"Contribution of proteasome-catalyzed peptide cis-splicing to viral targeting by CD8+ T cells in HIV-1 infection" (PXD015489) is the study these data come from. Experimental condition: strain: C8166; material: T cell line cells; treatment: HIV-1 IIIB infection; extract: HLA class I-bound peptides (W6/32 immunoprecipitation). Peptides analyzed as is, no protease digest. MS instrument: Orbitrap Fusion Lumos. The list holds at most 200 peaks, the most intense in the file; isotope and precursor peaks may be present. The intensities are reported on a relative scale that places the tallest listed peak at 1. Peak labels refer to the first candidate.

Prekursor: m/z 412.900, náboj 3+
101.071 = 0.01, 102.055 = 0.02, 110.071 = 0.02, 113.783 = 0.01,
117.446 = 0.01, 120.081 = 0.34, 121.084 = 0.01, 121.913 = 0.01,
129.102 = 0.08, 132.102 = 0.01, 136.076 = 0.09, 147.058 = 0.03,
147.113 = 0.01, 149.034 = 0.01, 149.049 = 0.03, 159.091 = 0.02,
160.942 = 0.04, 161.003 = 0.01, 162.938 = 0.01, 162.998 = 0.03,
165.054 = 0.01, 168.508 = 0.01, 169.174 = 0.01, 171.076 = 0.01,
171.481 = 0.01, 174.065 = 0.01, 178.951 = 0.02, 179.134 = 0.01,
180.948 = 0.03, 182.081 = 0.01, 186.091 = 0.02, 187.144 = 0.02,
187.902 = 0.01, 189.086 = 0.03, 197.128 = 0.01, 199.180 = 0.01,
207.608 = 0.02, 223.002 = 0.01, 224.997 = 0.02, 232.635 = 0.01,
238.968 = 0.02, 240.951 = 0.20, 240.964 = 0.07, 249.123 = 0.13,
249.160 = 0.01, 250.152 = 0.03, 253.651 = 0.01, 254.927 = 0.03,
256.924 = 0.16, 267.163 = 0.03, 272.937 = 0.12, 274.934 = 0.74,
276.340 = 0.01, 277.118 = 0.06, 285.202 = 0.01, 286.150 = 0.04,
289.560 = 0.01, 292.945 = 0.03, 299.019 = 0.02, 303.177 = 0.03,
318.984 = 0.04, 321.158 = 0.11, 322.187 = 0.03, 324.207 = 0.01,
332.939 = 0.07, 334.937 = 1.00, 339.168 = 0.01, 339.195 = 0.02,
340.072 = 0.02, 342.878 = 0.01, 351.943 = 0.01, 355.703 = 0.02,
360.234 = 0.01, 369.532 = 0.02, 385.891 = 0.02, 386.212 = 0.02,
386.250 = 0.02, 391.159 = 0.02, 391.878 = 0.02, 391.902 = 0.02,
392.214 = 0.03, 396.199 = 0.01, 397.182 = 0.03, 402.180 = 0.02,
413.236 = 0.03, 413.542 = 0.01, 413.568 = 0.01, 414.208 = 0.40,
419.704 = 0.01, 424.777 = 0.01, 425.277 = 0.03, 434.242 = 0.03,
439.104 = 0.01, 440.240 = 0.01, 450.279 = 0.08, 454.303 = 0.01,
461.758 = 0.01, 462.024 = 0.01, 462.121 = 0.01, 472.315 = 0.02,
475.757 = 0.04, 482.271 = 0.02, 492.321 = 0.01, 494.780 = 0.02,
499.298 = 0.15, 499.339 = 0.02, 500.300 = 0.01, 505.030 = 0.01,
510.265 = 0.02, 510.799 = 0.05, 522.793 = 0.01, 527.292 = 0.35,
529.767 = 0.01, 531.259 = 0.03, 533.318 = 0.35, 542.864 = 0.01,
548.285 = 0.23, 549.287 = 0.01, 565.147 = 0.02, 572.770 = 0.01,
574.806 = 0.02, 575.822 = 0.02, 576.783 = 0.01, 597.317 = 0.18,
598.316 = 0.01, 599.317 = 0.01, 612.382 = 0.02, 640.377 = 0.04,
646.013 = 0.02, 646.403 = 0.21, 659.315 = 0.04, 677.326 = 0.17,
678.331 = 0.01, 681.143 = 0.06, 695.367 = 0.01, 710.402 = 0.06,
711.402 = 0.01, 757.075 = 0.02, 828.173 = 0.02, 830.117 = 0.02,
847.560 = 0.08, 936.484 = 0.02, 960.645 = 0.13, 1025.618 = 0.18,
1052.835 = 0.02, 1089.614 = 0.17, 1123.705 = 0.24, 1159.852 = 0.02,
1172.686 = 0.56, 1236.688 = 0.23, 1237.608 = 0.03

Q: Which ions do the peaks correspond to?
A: Q immonium 101.071, E immonium 102.055, F immonium 120.081, F immonium iso1 121.084, b3^2 207.608, b2 286.150, y2 322.187, y5^2 355.703, a3 386.212, b3-18 396.199, b3-17 397.182, y3 450.279, a4 499.298, a4 iso1 500.300, b4-17 510.265, b4 527.292, y4-64 533.318, y4 597.317, y4 iso1 598.316, a5 612.382, b5 640.377, y5-64 646.403, y5 710.402, y5 iso1 711.402, precursor 1236.688

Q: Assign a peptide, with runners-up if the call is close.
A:
* REQILM(ox)KRF: 99%